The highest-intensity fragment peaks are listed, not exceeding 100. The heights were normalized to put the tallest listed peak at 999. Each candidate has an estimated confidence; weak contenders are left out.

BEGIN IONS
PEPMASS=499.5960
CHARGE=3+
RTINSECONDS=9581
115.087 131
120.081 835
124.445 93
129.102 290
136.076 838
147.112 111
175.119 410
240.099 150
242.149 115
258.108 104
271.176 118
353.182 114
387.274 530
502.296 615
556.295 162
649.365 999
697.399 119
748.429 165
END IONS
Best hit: EQIQSYVFDVIR - 0.99
Mods: none | Chemical formula: C68H105N17O21 | Monoisotopic mass: 1495.7671 Da | Precursor error: -0.6 ppm | Explained intensity: 85% | Bond coverage: 6 of 11
Fragment annotation: y1 = 175.119, y3 = 387.274, y4 = 502.296, y5 = 649.365, y6 = 748.429, b2 = 258.108, y2-NH3 = 271.176, b2-H2O = 240.099, b3-H2O = 353.182, internal QI = 242.149, immonium F = 120.081, immonium Y = 136.076

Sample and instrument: For digestion, trypsin was used. The peptides were measured on Q Exactive.